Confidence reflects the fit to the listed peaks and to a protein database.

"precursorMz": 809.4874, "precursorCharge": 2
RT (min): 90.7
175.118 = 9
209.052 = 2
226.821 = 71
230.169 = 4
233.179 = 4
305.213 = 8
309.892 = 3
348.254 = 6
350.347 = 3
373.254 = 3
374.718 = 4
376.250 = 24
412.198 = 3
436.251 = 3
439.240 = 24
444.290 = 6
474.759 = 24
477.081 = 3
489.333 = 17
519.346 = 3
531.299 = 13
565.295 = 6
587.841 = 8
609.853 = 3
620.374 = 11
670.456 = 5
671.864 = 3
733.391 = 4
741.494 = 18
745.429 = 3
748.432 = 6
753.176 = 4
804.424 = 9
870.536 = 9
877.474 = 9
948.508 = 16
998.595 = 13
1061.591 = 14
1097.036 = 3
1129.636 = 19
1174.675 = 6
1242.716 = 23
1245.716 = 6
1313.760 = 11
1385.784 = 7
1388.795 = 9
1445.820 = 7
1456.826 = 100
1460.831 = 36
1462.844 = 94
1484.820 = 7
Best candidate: [TMTpro]-ALMQEALLAVVR
How sure: very strong, 99%
Alternative assignments: none
Modified residues: a TMTpro tag on the N-terminus | Theoretical neutral mass: 1616.9608 Da | Bonds covered: 10 of 11 | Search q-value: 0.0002 | Observed mass: 1616.960 Da | Order taken from the database: none
Peak identities:
m/z 175.118: y1
m/z 373.254: y3
m/z 444.290: y4
m/z 670.456: y6
m/z 741.494: y7
m/z 870.536: y8
m/z 998.595: y9
m/z 1129.636: y10
m/z 1242.716: y11
m/z 376.250: b1
m/z 489.333: b2
m/z 620.374: b3
m/z 748.432: b4
m/z 877.474: b5
m/z 948.508: b6
m/z 1061.591: b7
m/z 1174.675: b8
m/z 1245.716: b9
m/z 348.254: a1
m/z 305.213: intact tag

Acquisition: Digestion was done with trypsin. Source instrument: Orbitrap Fusion Lumos.